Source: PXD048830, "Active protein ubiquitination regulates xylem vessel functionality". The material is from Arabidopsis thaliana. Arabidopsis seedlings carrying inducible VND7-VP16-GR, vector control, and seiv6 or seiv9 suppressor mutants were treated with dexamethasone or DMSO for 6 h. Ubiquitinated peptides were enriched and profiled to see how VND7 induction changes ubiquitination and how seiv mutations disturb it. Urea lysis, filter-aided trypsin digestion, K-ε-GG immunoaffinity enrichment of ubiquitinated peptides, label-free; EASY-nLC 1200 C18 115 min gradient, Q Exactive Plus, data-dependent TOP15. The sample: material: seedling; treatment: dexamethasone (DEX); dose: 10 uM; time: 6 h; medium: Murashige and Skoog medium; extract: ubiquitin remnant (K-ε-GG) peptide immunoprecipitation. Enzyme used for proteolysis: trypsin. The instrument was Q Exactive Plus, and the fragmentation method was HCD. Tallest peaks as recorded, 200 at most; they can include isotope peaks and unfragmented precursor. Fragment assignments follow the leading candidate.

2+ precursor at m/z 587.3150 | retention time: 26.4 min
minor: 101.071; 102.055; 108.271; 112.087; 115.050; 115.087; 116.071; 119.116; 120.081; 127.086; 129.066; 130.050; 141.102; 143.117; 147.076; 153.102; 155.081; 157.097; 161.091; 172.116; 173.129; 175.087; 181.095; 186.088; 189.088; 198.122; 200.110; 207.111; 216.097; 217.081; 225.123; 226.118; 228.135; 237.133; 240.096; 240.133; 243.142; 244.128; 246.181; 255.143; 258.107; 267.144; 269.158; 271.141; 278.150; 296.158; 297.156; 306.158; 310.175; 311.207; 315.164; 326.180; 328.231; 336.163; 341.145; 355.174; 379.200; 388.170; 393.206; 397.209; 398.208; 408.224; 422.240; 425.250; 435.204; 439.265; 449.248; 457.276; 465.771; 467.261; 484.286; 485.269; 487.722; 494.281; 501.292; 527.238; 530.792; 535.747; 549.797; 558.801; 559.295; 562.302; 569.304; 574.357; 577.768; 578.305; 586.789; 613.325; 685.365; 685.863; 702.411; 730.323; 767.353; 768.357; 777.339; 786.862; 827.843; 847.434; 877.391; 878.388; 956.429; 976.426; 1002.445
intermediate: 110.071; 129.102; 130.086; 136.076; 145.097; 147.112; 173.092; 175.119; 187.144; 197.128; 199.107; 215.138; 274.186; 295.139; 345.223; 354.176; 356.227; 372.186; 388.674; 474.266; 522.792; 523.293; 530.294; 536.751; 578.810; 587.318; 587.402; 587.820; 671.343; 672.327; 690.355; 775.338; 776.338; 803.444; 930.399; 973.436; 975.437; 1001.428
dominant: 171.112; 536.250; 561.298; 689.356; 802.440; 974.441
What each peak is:
mz,ion
101.071,immonium Q
102.055,a1
112.087,immonium R-NH3
130.050,b1
175.119,y1
274.186,y2
345.223,y3
354.176,b2-H2O
372.186,b2
393.206,y7-NH3++
457.276,a3
467.261,b3-H2O
474.266,y4
484.286,internal K[+114.0429]LQ
485.269,b3
522.792,y8++
523.293,y8++ isotope
561.298,y5
562.302,y5 isotope
578.305,parent-H2O++
613.325,b4
671.343,y6-H2O
672.327,y6-NH3
689.356,y6
690.355,y6 isotope
802.440,y7
803.444,y7 isotope
Plausible peptides: {"[+42.0106]-SK[+114.0429]LQSEAVR": "99%"}
Modifications: acetylation on the N-terminus and a diglycine remnant of ubiquitin on K2; Error: +0.4 ppm; Matched intensity: 32%; Bond coverage: 8 of 8; Observed mass: 1172.615 Da
Another precursor seems to contribute: TPPTPQDEMR (2+), giving b2 199.107, b3 296.158, y2 306.158, b4 397.209, y3 435.204, y6 775.338, y8 973.436